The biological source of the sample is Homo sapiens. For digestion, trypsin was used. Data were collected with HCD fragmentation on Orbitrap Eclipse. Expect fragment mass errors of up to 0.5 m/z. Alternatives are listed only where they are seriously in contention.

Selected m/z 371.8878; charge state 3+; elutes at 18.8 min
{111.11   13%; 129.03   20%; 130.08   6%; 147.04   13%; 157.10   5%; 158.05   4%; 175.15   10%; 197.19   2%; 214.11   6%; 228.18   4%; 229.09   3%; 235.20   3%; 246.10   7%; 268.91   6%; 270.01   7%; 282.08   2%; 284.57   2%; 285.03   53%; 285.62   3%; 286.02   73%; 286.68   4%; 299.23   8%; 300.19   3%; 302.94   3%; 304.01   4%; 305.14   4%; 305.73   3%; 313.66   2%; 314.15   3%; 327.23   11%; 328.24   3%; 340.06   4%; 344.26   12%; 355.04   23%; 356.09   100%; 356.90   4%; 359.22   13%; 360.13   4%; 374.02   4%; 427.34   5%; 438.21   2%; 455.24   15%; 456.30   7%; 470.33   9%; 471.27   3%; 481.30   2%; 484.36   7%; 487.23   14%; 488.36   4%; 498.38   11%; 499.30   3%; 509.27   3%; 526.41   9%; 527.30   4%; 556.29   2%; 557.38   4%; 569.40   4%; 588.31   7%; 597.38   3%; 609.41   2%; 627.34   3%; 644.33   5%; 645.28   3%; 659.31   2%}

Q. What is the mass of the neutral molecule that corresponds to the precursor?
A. Mass (neutral) 1112.642 Da, computed as (m/z − 1.00728) × 3.

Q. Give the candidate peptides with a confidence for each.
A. RGLQATQLAR
Confidence: 0.99

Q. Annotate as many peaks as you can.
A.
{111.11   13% none; 129.03   20% a1; 130.08   6% none; 147.04   13% none; 157.10   5% y1-H2O; 158.05   4% none; 175.15   10% y1; 197.19   2% none; 214.11   6% b2; 228.18   4% none; 229.09   3% none; 235.20   3% none; 246.10   7% y2; 268.91   6% none; 270.01   7% none; 282.08   2% none; 284.57   2% none; 285.03   53% none; 285.62   3% none; 286.02   73% none; 286.68   4% none; 299.23   8% a3; 300.19   3% none; 302.94   3% none; 304.01   4% none; 305.14   4% none; 305.73   3% none; 313.66   2% none; 314.15   3% none; 327.23   11% b3; 328.24   3% none; 340.06   4% none; 344.26   12% none; 355.04   23% none; 356.09   100% none; 356.90   4% none; 359.22   13% y3; 360.13   4% y3 iso1; 374.02   4% none; 427.34   5% none; 438.21   2% b4-NH3; 455.24   15% b4; 456.30   7% none; 470.33   9% none; 471.27   3% none; 481.30   2% none; 484.36   7% none; 487.23   14% y4; 488.36   4% y4 iso1; 498.38   11% none; 499.30   3% none; 509.27   3% none; 526.41   9% b5; 527.30   4% b5 iso1; 556.29   2% none; 557.38   4% none; 569.40   4% none; 588.31   7% y5; 597.38   3% none; 609.41   2% none; 627.34   3% b6; 644.33   5% none; 645.28   3% none; 659.31   2% y6}

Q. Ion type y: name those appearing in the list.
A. y1, y2, y3, y4, y5 and y6.

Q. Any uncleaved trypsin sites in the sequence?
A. It contains 1, located after R1.

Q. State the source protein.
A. Thiosulfate:glutathione sulfurtransferase (TSTD1, Q8NFU3), residues 84 to 93.